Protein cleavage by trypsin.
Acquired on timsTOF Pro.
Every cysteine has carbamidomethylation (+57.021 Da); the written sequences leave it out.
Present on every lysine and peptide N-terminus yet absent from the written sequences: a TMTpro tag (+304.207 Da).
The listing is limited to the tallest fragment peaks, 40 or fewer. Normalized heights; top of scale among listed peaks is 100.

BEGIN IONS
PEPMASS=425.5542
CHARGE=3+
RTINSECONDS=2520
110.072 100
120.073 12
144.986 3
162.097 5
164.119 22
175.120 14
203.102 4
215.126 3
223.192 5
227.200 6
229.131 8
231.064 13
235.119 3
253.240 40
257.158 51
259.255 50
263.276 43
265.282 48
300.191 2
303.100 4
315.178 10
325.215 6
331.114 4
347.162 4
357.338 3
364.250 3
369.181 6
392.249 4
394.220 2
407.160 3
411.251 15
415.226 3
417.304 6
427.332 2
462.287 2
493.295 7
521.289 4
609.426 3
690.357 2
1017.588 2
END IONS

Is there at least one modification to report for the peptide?
No.

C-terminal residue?
Arginine, R.

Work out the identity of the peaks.
175.120: y1 +R | 411.251: y3 +HV | 392.249: b1 +S | 521.289: b2 +E | 257.158: y2-NH3 | 394.220: y3-NH3 | 364.250: a1 | 493.295: a2 | 110.072: imm(H)

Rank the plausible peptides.
SEMDPHVR
Conf.: highly likely, 85%